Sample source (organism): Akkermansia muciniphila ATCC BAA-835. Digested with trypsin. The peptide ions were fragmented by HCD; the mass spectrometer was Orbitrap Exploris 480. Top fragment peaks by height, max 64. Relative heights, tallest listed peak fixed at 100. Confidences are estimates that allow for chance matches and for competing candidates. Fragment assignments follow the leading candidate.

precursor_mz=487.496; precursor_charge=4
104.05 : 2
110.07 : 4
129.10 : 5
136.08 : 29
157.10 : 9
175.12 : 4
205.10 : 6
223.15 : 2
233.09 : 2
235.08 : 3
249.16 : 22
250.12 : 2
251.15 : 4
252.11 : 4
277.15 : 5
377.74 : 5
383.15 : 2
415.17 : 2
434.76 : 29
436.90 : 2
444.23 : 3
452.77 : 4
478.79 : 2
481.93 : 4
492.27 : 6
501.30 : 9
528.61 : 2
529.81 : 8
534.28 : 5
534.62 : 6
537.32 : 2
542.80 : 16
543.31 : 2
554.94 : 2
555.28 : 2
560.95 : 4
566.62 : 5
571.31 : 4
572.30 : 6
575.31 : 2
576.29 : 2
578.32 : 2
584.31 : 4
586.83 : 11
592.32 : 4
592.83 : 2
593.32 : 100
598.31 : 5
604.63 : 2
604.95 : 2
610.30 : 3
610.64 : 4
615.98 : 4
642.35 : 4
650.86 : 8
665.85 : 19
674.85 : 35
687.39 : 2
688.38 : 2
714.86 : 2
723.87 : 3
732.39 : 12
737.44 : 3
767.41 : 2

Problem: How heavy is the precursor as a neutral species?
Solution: Multiplying (m/z − 1.00728) by 4 gives a neutral mass of 1945.955 Da.

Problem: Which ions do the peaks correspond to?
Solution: [(104.05, "immonium M"), (110.07, "immonium H"), (136.08, "immonium Y"), (175.12, "y1"), (205.10, "a2"), (233.09, "b2"), (383.15, "internal MNH"), (415.17, "internal NHY"), (452.77, "y7 2+"), (501.30, "y8 2+"), (529.81, "y9 2+"), (534.28, "y13 3+"), (534.62, "y13 3+ isotope"), (572.30, "y14 3+"), (578.32, "y10-NH3 2+"), (586.83, "y10 2+"), (615.98, "y15 3+"), (642.35, "y11-NH3 2+"), (650.86, "y11 2+"), (687.39, "y5-NH3"), (723.87, "y12-NH3 2+"), (732.39, "y12 2+")]

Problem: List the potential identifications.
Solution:
1. TMNHYQNGPTVIRYPR 99%

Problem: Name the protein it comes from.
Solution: 1-deoxy-D-xylulose-5-phosphate synthase (dxs, B2UMV1), residues 464 to 479.

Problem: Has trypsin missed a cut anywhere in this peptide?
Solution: Yes; the enzyme missed 1, after R13.